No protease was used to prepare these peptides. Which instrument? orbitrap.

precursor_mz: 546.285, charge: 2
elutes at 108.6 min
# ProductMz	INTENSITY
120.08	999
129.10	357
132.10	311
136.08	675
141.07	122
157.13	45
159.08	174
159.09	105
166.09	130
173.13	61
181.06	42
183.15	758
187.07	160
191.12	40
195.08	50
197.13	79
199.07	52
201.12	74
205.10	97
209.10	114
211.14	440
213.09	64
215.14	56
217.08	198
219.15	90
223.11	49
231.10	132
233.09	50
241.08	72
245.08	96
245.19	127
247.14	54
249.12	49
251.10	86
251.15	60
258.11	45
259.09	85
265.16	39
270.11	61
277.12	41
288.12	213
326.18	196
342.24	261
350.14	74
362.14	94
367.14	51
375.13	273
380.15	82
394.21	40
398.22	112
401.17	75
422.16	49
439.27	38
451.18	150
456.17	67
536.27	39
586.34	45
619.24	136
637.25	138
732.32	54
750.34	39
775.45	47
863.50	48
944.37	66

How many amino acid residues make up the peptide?
10 amino acid residues.

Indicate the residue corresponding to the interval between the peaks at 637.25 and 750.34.
For a gap of 113.09, the match is leucine or isoleucine (L/I), with residue mass 113.08.

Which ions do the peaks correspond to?
132.10: y1+ +L, 245.19: y2+ +I, 342.24: y3+ +P, 187.07: b2+ +GE, 350.14: b3+ +Y, 637.25: b6+ +SEA, 750.34: b7+ +I, 619.24: b6-H2O+, 732.32: b7-H2O+, 159.08: a2+, 270.11: SEA-H2O internal, 288.12: SEA internal, 362.14: EYS-H2O internal, 380.15: EYS internal, 451.18: YSEA internal, 136.08: Imm-Y

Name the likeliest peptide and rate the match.
GEYSEAIPIL (0.99)

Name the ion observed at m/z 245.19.
The ion at m/z 245.19 is y2+, corresponding to the last 2 residues (IL), charge 1+.

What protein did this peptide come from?
Peptidyl-prolyl cis-trans isomerase FKBP8 (FKBP8, Q14318), residues 320 to 329.